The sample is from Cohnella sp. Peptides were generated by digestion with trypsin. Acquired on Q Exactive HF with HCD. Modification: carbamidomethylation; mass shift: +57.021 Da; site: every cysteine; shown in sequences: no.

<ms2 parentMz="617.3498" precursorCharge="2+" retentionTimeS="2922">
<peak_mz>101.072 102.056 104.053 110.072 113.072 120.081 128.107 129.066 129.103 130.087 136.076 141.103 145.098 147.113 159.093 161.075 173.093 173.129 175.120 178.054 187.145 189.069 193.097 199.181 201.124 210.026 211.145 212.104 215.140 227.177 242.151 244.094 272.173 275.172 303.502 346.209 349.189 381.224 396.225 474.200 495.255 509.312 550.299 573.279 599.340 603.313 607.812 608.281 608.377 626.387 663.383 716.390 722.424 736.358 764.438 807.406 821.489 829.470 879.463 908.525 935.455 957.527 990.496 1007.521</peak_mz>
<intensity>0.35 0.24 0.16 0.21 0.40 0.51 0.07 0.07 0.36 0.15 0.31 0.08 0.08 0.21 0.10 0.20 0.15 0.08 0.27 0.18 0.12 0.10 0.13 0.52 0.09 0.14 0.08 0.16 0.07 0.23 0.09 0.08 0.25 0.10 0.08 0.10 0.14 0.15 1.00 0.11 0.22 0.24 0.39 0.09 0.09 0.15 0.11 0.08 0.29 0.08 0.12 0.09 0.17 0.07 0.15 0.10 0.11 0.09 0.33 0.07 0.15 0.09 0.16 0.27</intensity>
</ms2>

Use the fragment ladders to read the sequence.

A precursor at m/z 617.3498 with charge 2+ means a neutral mass of 1232.685 Da.

y series read C-terminus first; origin at water plus a proton (19.018):
y1 147.113: +128.095 = K
y? 275.172: +128.059 = tentatively Q, or A + G, order unknown
y? 346.209: +71.037 = A
y? 550.299: +204.090 = tentatively F + G, order unknown
y? 663.383: +113.084 = L/I
y? 764.438: +101.055 = T
y? 879.463: +115.025 = D
y? 1007.521: +128.058 = Q
Whole peptide (MH+) minus the last y ion: 226.17 = a gap consistent with L/I + L/I

Partial sequence: [226.17]QDTL[204.090]A[128.059]K. Read L as L or I.

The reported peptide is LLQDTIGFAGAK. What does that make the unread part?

LL accounts for the 226.17 gap (calc. 226.168).
GF accounts for the 204.090 gap (calc. 204.090).
GA accounts for the 128.059 gap (calc. 128.059).
The whole peptide comes to 1232.676 Da, against 1232.685 measured.

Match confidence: almost certain, 99%
Fragment annotation: 101.072 is imm(Q), 120.081 is imm(F), 129.103 is y1-H2O, 130.087 is y1-NH3, 147.113 is y1, 199.181 is a2, 201.124 is y2-NH3, 227.177 is b2, 275.172 is y3, 346.209 is y4, 495.255 is y10-H2O++, 550.299 is y6, 663.383 is y7, 764.438 is y8, 879.463 is y9, 990.496 is y10-NH3, 1007.521 is y10